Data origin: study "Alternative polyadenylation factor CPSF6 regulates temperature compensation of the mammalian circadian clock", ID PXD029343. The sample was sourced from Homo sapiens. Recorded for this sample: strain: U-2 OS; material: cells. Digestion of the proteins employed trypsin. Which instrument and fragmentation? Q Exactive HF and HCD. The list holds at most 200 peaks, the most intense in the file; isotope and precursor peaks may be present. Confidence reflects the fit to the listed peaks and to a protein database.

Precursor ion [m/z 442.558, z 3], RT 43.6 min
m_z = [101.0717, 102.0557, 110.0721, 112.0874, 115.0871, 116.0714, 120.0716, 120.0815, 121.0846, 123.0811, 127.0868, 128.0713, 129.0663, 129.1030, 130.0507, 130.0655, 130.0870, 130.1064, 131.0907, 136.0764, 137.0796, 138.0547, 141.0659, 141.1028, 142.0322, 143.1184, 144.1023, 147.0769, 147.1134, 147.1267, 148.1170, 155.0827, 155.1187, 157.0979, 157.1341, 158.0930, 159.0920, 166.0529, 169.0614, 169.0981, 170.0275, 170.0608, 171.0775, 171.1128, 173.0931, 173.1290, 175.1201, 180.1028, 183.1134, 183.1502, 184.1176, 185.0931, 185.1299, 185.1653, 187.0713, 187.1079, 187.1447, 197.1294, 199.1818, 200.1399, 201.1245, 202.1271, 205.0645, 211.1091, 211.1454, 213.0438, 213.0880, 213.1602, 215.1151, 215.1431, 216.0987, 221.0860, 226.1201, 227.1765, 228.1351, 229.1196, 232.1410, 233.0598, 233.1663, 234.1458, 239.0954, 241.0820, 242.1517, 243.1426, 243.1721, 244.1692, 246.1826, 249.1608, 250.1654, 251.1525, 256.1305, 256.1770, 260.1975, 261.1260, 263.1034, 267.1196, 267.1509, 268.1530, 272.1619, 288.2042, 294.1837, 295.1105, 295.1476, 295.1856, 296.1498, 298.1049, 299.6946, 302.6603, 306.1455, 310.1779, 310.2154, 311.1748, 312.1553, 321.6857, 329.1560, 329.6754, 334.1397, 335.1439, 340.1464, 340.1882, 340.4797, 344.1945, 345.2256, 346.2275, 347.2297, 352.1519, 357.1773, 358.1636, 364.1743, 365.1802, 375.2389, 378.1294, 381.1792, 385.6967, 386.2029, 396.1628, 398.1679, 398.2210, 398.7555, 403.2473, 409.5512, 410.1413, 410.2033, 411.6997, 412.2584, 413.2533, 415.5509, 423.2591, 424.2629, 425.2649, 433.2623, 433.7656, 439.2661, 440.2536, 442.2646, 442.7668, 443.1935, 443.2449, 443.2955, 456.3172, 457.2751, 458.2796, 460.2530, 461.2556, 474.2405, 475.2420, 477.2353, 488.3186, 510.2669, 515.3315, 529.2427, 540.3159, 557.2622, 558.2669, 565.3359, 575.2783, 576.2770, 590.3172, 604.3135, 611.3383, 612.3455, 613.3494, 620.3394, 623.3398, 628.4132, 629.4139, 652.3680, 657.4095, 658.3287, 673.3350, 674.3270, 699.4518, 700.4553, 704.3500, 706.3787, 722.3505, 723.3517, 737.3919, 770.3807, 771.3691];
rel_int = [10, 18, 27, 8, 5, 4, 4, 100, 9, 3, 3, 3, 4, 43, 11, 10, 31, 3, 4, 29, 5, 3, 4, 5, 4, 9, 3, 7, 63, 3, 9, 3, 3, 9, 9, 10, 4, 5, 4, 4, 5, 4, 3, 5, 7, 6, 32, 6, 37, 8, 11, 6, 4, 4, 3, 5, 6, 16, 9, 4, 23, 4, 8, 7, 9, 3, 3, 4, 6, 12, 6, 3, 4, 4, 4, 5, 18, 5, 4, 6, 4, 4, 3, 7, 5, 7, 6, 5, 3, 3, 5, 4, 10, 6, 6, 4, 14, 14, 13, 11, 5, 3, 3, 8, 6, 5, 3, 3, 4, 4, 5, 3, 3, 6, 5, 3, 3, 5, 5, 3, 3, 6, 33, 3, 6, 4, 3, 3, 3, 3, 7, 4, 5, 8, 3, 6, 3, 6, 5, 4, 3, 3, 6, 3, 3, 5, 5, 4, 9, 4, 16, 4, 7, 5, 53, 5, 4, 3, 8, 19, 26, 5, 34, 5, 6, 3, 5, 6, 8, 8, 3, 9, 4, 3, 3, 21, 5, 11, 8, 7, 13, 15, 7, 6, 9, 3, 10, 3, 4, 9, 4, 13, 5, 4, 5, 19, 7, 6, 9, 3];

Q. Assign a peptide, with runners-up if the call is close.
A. KNTIM(+15.99)FDDIGR, 99%

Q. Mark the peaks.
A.
175.1201: y1+
232.1410: y2+
345.2256: y3+
460.2530: y4+
575.2783: y5+
722.3505: y6+
243.1426: b2+
344.1945: b3+
457.2751: b4+
604.3135: b5+
302.6603: b5++
158.0930: y1-NH3+
215.1151: y2-NH3+
557.2622: y5-H2O+
226.1201: b2-NH3+
439.2661: b4-H2O+
440.2536: b4-NH3+
540.3159: b5-CH4SO+
378.1294: internal FDD
410.1413: internal M(+15.99)FD
112.0874: immonium R-NH3
120.0815: immonium F
121.0846: immonium F isotope
346.2275: y3+ isotope
458.2796: b4+ isotope
461.2556: y4+ isotope
558.2669: y5-H2O+ isotope
576.2770: y5+ isotope
723.3517: y6+ isotope
Looks chimeric with: SPALQVLR/2 at m/z 442.27, with b2+ 185.0931, b3+ 256.1305, y2+ 288.2042, y4+ 515.3315, y5+ 628.4132, y6+ 699.4518